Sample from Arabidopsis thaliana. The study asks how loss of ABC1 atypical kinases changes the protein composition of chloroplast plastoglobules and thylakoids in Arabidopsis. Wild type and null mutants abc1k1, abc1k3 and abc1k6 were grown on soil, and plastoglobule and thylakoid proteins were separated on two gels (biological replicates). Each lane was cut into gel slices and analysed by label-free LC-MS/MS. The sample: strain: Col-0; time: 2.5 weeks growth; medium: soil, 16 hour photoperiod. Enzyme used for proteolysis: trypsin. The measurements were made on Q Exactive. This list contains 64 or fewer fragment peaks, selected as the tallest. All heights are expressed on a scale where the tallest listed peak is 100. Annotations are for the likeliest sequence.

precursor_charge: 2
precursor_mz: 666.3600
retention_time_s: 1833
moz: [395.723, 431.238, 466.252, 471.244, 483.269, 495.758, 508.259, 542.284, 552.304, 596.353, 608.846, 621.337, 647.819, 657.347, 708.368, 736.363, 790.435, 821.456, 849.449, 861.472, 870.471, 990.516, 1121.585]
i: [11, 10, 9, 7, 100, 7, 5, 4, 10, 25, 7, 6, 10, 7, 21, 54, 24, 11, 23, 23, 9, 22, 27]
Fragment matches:
mz,ion
483.269,y5+
596.353,y6+
790.435,y7+
395.723,y7++
861.472,y8+
431.238,y8++
990.516,y9+
495.758,y9++
552.304,y10++
608.846,y11++
471.244,b4+
542.284,b5+
736.363,b6+
849.449,b7+
708.368,a6+
821.456,a7+
Assignment: DLLEAH[+57.0215]IPPGGR - high
Theoretical neutral mass: 1330.6993 Da; Mass error: +4.6 ppm; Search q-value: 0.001; Measured neutral mass: 1330.705 Da; Residues whose order the peaks leave open: P8-R12